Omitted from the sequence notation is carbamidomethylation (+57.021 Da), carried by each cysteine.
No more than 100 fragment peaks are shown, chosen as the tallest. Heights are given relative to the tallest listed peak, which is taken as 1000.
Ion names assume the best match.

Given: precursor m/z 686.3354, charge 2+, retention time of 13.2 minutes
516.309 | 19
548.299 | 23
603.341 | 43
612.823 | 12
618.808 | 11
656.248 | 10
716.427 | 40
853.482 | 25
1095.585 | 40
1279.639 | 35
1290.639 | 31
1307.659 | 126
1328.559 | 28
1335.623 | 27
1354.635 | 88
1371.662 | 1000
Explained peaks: y4 516.309 | y5 +S 603.341 | y6 +L 716.427 | y7 +H 853.482 | y9 +NQ 1095.585 | y9(2+) 548.299 | y10(2+) +E 612.823 | b5 656.248 | p 1371.662
Putative peptide: M[+15.9949]ENQHLSLLDR
Assignment confidence: 90%
Alternatives: nothing close
Mods: oxidation on M1
Elemental formula: C56H94N18O20S
Monoisotopic mass: 1370.6612 Da
Precursor error: -3.6 ppm
Explained intensity: 78%
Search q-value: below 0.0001
Protein match: YbjN domain-containing protein (Amuc_1940, B2UNN7)
Residues: 1-11
Precursor neutral mass: 1370.656 Da
Order not shown by the fragments: N3-Q4, L8-R11

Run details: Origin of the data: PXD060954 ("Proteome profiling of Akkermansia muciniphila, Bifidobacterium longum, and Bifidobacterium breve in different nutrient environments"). The sample was sourced from Akkermansia muciniphila ATCC BAA-835. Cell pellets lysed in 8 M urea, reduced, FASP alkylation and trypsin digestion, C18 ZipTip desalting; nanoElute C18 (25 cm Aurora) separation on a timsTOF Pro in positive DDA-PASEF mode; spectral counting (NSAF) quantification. Experimental condition: strain: ATCC BAA-835; treatment: monoculture; medium: BHI base medium; material: cell pellet; time: 24 h. Proteolytic enzyme: trypsin. For these measurements the instrument was timsTOF Pro.